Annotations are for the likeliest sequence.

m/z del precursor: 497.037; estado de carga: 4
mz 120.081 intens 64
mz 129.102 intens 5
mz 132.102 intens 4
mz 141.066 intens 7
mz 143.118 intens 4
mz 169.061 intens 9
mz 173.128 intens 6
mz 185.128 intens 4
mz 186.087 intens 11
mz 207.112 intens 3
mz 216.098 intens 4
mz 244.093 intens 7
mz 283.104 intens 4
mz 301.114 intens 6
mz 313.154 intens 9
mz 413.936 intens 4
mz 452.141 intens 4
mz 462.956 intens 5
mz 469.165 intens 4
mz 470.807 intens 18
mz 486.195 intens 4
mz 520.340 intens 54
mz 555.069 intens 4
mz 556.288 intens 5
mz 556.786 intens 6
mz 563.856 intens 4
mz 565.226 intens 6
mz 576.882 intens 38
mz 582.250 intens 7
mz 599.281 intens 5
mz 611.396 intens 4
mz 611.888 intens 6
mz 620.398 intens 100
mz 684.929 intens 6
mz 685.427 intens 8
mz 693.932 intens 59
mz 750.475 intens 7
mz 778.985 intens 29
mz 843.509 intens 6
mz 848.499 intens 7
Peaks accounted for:
132.102  y1
470.807  y8^2
520.340  y9^2
576.882  y10^2
620.398  y11^2
413.936  y11^3
693.932  y12^2
462.956  y12^3
750.475  y13^2
778.985  y14^2
843.509  y15^2
186.087  b2
486.195  b5
599.281  b6
611.396  y11-H2O^2
611.888  y11-NH3^2
684.929  y12-H2O^2
169.061  b2-NH3
283.104  b3-NH3
469.165  b5-NH3
582.250  b6-NH3
216.098  NE-CO internal
244.093  NE internal
301.114  NEG internal
120.081  imm(F)
685.427  y12-H2O^2 iso1
Possible identities:
* ANNEGLFSLVARKLSRPL [99%]
Mods: none
Elemental formula: C88H149N27O25
Bond coverage: 10 of 17
Organism: Homo sapiens

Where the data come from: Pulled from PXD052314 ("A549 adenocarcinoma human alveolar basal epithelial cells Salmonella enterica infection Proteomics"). Species in the dataset: Escherichia coli and Homo sapiens. Sample details: strain: A549; material: cells. No digest: the peptides were measured without adding a protease. Spectra were recorded on Orbitrap Exploris 480 using HCD fragmentation.